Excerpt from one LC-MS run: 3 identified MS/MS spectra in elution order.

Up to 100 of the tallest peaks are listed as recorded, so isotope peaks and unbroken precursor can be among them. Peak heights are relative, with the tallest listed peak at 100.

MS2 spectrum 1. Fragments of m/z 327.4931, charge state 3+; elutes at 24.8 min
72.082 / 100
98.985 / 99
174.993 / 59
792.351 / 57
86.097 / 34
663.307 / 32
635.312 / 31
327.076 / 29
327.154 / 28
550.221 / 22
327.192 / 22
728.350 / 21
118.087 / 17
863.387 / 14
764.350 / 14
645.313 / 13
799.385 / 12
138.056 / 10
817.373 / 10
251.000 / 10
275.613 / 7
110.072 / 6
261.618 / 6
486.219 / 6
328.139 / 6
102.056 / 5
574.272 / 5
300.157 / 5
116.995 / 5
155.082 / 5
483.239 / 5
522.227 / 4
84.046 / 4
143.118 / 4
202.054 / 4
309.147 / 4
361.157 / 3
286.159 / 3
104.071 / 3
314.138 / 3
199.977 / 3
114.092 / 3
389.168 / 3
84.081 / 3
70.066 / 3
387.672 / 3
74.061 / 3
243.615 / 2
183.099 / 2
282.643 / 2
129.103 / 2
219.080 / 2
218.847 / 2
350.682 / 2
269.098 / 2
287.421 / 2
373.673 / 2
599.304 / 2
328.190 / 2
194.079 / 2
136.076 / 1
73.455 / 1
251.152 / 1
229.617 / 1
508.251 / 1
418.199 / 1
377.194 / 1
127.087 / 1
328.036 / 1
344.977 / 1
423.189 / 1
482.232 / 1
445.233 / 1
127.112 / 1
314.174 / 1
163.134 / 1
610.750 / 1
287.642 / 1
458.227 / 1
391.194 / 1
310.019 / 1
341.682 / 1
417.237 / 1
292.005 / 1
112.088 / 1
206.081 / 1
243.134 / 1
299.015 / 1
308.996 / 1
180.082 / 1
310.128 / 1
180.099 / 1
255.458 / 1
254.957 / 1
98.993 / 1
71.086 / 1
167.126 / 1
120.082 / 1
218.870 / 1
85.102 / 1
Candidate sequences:
1) AM[+15.9949]HGHLEAV (very high, 98%)
Precursor error: +3.0 ppm
Cleavages seen: 5 of 8
Source protein: Ankyrin repeat domain-containing protein 16 (ANKRD16, Q6P6B7)
Precursor neutral mass: 979.457 Da
Stretches of unproven order: A1-M2, H3-H5
Fragment assignments: 72.082: imm(V) | 84.046: imm(E-H2O) | 86.097: imm(L/I) | 102.056: imm(E) | 110.072: imm(H) | 118.087: y1 | 155.082: b2-CH4SO | 219.080: b2 | 243.134: int LE | 251.152: int HL | 275.613: b5^2 | 300.157: y3-H2O | 314.174: int LEA | 387.672: b7-H2O^2 | 423.189: b8-H2O^2 | 445.233: int HGHL | 486.219: b5-CH4SO | 522.227: a5 | 550.221: b5 | 599.304: b6-CH4SO | 635.312: a6 | 663.307: b6 | 728.350: b7-CH4SO | 764.350: a7 | 792.351: b7 | 799.385: b8-CH4SO | 863.387: b8

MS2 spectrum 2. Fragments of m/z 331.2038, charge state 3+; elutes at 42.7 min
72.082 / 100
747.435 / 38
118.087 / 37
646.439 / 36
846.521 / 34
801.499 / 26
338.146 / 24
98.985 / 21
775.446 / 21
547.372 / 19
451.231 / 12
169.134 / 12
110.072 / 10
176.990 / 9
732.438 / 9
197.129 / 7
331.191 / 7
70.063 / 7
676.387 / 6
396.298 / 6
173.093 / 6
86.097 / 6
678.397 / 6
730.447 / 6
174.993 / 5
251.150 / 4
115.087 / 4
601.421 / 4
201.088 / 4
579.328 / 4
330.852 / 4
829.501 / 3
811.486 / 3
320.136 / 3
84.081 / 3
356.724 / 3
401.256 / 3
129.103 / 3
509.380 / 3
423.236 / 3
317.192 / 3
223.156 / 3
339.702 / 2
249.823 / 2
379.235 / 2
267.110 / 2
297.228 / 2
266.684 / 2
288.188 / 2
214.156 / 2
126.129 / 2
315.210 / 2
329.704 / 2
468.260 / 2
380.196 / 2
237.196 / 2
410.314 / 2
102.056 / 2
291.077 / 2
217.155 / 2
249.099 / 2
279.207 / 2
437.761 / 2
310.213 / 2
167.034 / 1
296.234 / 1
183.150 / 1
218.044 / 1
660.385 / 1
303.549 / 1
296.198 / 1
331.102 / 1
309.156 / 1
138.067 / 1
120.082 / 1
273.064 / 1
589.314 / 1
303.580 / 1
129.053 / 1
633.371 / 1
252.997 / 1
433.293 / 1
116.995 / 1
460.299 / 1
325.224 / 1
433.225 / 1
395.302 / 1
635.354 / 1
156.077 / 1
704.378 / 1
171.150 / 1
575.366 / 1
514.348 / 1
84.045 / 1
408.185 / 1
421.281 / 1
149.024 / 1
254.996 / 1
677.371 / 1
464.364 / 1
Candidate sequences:
1) AEHIKPVVV (very high, 99%)
Precursor error: +3.4 ppm
Cleavages seen: 7 of 8
Source protein: Huntingtin-interacting protein 1-related protein (HIP1R, O75146)
Precursor neutral mass: 990.590 Da
Stretches of unproven order: A1-E2
Fragment assignments: 70.063: imm(P) | 72.082: imm(V) | 84.045: imm(E-H2O) | 84.081: imm(K-NH3) | 86.097: imm(L/I) | 102.056: imm(E) | 110.072: imm(H) | 118.087: y1 | 169.134: int PV-CO | 173.093: a2 | 197.129: int PV | 201.088: b2 | 217.155: y2 | 223.156: int HI-CO | 249.099: int EH-H2O | 251.150: int HI | 267.110: int EH | 296.198: int PVV | 320.136: b3-H2O | 325.224: int KPV | 338.146: b3 | 380.196: int EHI | 423.236: a4 | 433.225: b4-H2O | 437.761: b8^2 | 451.231: b4 | 579.328: b5 | 676.387: b6 | 775.446: b7

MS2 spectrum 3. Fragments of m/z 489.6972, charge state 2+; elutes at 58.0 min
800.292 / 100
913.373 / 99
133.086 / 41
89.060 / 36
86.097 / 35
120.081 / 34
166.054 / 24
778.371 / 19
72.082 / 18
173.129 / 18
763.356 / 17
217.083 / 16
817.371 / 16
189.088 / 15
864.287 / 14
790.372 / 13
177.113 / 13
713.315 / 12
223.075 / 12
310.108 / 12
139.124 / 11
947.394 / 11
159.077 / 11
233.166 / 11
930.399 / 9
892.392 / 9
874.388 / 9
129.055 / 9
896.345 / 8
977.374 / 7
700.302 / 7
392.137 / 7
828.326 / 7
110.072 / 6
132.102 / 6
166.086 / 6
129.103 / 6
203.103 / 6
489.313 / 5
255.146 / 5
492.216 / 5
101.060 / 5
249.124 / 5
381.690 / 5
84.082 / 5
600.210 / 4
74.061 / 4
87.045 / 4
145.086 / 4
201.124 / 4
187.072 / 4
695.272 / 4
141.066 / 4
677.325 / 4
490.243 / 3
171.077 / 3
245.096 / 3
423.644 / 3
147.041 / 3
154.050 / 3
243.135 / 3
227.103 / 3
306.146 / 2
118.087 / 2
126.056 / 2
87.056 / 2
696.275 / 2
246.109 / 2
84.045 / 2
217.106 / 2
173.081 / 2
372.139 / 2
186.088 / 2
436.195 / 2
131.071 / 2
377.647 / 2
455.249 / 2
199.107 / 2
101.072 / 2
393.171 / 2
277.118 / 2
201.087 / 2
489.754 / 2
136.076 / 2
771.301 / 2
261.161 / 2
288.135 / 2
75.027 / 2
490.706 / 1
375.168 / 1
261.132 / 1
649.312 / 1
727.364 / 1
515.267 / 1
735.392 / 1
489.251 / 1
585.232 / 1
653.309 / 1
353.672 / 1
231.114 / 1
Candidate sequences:
1) SEFTGFSGM[+15.9949] (high, 90%)
Precursor error: -0.2 ppm
Cleavages seen: 4 of 8
Source protein: Trafficking kinesin-binding protein 1 (TRAK1, Q9UPV9)
Precursor neutral mass: 977.380 Da
Stretches of unproven order: S1-E2, F3-F6
Fragment assignments: 74.061: imm(T) | 84.045: imm(E-H2O) | 120.081: imm(F) | 159.077: y2-CH4SO | 166.054: y1 | 189.088: a2 | 217.083: b2 | 223.075: y2 | 246.109: y3-CH4SO | 310.108: y3

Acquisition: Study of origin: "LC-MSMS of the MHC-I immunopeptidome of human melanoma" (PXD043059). Organism(s): Homo sapiens. Sample details: extract: MHC class I immunoprecipitated peptides. These are peptides measured without any protease digest. The instrument was orbitrap.